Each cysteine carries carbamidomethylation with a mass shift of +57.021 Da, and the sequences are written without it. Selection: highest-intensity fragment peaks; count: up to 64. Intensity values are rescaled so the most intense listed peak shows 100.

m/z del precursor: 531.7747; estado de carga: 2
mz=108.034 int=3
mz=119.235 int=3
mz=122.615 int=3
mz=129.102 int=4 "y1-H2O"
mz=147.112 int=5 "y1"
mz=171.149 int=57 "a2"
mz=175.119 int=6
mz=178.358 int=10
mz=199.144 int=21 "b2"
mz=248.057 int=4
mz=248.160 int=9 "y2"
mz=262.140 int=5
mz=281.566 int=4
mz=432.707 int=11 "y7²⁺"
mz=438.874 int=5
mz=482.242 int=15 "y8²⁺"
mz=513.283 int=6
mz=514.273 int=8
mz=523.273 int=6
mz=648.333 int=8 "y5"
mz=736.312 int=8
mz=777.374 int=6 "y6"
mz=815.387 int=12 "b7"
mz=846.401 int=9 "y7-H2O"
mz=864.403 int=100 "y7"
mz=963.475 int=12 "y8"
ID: VVSEDRETK - almost certain
PTMs: none; Chemical formula: C43H75N13O18; Precursor error: -0.4 ppm; Cleavages seen: 6 of 8; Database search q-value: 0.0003; From protein: CRM domain-containing protein (VC_0635, Q9KU88); Position in protein: 51-59; Taxon: Vibrio cholerae; Measured neutral mass: 1061.535 Da

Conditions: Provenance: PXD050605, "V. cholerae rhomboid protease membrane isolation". Taxon: Vibrio cholerae O1 biovar El Tor str. N16961. The sample: strain: N16961; material: membrane fraction; fraction: gel band 10. The proteins had been digested by trypsin. The spectra were recorded on Orbitrap Fusion Lumos.